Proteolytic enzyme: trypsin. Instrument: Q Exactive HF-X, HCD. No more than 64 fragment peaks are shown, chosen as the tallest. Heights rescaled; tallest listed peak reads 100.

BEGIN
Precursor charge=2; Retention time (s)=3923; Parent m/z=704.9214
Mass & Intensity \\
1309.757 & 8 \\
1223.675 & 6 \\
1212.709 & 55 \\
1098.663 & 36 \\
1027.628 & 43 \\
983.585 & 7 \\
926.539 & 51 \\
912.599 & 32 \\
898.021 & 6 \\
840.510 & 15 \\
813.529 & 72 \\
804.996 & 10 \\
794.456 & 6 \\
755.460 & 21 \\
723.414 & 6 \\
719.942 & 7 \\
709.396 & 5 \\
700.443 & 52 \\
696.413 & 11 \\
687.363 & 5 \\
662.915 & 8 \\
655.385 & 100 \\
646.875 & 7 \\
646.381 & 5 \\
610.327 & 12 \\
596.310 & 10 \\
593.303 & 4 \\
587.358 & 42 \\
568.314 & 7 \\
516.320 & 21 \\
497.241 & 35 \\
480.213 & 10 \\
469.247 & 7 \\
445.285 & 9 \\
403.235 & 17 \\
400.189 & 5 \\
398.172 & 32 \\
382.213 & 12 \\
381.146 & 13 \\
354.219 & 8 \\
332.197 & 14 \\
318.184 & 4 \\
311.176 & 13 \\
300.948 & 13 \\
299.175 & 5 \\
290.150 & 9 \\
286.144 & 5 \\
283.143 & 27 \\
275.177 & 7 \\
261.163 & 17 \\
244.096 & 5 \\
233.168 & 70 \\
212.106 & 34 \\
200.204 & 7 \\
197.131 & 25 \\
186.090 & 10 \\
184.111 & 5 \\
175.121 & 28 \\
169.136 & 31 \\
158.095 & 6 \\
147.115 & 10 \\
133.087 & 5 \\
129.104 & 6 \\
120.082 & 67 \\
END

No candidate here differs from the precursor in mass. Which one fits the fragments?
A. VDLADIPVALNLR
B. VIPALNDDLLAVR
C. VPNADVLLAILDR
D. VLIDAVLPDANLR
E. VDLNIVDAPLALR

Answer: C, VPNADVLLAILDR. Matches among the b and y ions: 3 for A, 4 for B, 19 for C, 3 for D and 3 for E.

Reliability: confident, 99%
Fragment matches: y1-NH3 (158.095) | a2 (169.136) | y1 (175.121) | internal-PN-CO (184.111) | internal-NA (186.090) | b2 (197.131) | internal-PN (212.106) | internal-PNA (283.143) | internal-ADV (286.144) | y2 (290.150) | b3 (311.176) | a4 (354.219) | b4 (382.213) | internal-PNAD (398.172) | internal-NADV (400.189) | y3 (403.235) | a5 (469.247) | b5-NH3 (480.213) | b5 (497.241) | y4 (516.320) | a6 (568.314) | y5 (587.358) | b6 (596.310) | internal-PNADVL (610.327) | y12-H2O²⁺ (646.381) | y12-NH3²⁺ (646.875) | y12²⁺ (655.385) | precursor-NH3²⁺ (696.413) | y6 (700.443) | b7 (709.396) | y7 (813.529) | y8 (912.599) | y9 (1027.628) | y10 (1098.663) | y11 (1212.709) | y12 (1309.757)
Probable co-eluting peptide: FLGDAVANPVRPFVAIIGGAK, 3+, precursor 704.75. Ions: y1 (147.115) | b2 (261.163) | y3 (275.177) | b3 (318.184) | y4 (332.197) | y5 (445.285)